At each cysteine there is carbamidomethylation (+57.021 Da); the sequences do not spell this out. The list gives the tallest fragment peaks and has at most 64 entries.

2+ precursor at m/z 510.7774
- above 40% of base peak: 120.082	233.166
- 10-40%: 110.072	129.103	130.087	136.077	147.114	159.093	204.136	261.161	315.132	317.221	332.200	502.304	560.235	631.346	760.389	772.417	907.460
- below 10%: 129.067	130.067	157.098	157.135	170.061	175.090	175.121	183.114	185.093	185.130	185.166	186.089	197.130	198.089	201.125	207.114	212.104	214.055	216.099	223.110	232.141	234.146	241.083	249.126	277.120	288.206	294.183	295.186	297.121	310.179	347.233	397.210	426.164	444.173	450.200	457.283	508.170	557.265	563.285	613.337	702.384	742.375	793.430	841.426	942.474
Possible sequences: {"IFEEGQLGK": "fairly high"}
Calculated monoisotopic mass: 1019.5288 Da
Precursor mass error: +11.2 ppm
Intensity explained: 62%
Source protein: Proteasome-associated protein ECM29-like protein (A0A8R2R823)
Residues: 1097-1105
Measured neutral mass: 1019.540 Da
Order not shown by the fragments: G5-Q6
Peak labels: {"120.082": "immonium F", "129.103": "y1-H2O", "130.087": "y1-NH3", "147.114": "y1", "186.089": "internal-GQ", "204.136": "y2", "233.166": "a2", "249.126": "internal-FE-CO", "261.161": "b2", "277.120": "internal-FE", "297.121": "internal-EGQ-H2O", "315.132": "internal-EGQ", "317.221": "y3", "444.173": "internal-EEGQ", "502.304": "y5", "613.337": "y6-H2O", "631.346": "y6", "742.375": "y7-H2O", "760.389": "y7", "907.460": "y8"}

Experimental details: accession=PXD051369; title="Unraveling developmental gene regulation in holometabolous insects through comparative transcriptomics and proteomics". The material is from Bombyx mori. Enzyme used for proteolysis: trypsin. Acquired on Orbitrap Exploris 480 with HCD.